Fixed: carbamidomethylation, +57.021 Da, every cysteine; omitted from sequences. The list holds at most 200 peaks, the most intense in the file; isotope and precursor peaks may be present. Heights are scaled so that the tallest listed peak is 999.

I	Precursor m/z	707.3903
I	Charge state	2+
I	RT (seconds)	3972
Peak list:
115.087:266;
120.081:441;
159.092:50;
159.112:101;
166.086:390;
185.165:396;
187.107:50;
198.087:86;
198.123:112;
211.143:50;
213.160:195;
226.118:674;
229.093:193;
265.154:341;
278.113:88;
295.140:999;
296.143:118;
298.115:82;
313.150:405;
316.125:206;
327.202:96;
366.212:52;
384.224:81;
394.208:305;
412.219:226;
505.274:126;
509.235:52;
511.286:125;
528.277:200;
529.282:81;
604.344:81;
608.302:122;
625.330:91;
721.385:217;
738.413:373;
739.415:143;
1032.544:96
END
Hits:
1. LVNNSPLPQSVVF	confident, 99%
Mods: none
Molecular formula: C65H104N16O19
Share of listed intensity explained: 85%
Bonds covered: 7 of 12
Source protein: Inter-alpha-trypsin inhibitor heavy chain H2 (Itih2, Q61703)
Organism: Mus musculus
Termini: one end was not made by the enzyme
Fragment assignments:
y1	166.086
y2	265.154
b2	213.160
b3	327.202
b5	528.277
b6	625.330
b7	738.413
b6-17	608.302
b7-17	721.385
b10-18	1032.544
a2	185.165
internal SV-28	159.112
internal SV	187.107
internal PQ-28	198.123
internal PL	211.143
internal PQ	226.118
internal NN	229.093
internal PQS-18	295.140
internal NNS-18	298.115
internal PQS	313.150
internal NNS	316.125
internal NSPL	412.219
internal PQSVV	511.286
F immonium	120.081
internal PQS-18 13C	296.143
b5 13C	529.282
b7 13C	739.415

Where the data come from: Sample organism: Mus musculus. Experimental condition: strain: CD1; material: plasma; extract: heparin-bound fraction; health: normal pancreas. The proteins underwent trypsin digestion. Source instrument: Q Exactive.